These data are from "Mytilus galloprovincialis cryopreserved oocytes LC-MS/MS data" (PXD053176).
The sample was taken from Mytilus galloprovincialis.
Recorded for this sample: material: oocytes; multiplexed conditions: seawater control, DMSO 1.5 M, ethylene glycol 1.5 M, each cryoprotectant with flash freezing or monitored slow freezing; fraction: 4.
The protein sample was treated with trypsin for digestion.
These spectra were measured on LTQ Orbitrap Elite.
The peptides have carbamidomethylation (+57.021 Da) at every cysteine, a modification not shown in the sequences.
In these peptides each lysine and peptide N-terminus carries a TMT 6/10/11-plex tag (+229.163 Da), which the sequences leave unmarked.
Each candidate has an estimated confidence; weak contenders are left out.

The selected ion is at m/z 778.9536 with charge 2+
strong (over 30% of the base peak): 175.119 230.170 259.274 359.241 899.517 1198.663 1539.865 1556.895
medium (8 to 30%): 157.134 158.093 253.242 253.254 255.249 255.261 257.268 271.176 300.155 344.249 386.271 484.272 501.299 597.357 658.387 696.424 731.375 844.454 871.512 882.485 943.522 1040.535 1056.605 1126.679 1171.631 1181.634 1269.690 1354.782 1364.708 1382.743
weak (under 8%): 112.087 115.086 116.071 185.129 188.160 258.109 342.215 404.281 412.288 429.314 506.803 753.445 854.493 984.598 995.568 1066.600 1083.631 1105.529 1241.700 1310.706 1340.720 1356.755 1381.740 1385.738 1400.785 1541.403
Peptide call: RDIVGELADAIR [50%]; or RDLVGELADAIR [50%]
What each peak is for the leading candidate: 175.119 y1; 359.241 y3; 658.387 y6; 844.454 y8; 943.522 y9; 1056.605 y10; 1171.631 y11; 386.271 b1; 501.299 b2; 899.517 b6; 506.803 b7 2+; 1083.631 b8; 1198.663 b9; 1269.690 b10; 158.093 y1-NH3; 271.176 y2-NH3; 342.215 y3-NH3; 484.272 b2-NH3; 597.357 b3-NH3; 696.424 b4-NH3; 753.445 b5-NH3; 882.485 b6-NH3; 995.568 b7-NH3; 1181.634 b9-NH3; 1241.700 a10; 1556.895 precursor; 157.134 internal LA-CO; 185.129 internal LA; 258.109 internal ADA; 300.155 internal GEL; 112.087 imm. R-NH3; 230.170 intact tag